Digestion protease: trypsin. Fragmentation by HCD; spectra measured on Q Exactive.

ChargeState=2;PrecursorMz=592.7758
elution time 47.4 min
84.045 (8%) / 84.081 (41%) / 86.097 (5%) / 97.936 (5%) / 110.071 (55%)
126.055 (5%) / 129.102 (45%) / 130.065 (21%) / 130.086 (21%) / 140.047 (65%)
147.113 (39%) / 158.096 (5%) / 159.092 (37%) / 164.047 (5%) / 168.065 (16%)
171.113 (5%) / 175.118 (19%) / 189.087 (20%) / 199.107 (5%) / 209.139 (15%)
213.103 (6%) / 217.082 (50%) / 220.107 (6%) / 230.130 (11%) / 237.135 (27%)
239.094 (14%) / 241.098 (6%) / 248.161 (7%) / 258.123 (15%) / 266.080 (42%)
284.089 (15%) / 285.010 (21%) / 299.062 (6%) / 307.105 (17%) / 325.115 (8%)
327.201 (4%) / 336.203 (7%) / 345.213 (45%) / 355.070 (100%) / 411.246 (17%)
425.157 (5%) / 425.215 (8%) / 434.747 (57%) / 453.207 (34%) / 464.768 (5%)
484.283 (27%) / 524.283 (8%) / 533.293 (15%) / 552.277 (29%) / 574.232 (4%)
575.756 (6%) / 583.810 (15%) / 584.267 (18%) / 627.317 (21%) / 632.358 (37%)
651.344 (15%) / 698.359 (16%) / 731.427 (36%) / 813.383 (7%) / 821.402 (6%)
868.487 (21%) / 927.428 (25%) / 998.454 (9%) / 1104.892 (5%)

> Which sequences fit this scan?
WANDASEHVR
ID confidence: secure

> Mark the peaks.
- E-H2O immonium, 84.045
- H immonium, 110.071
- y(1)-NH3, 158.096
- W immonium, 159.092
- y(1), 175.118
- a(2), 230.130
- b(2), 258.123
- y(3), 411.246
- prec-NH3++, 584.267
- y(5), 627.317
- y(6), 698.359
- y(7), 813.383
- y(8), 927.428
- y(9), 998.454
Probable co-eluting peptide: SEVHVVSTPTK, charge 2, m/z 592.32; its peaks: y(1) 147.113, b(2) 217.082, y(2) 248.161, y(3) 345.213, b(4) 453.207, y(5) 533.293, b(5) 552.277, y(6) 632.358, b(6) 651.344, y(7) 731.427, y(8) 868.487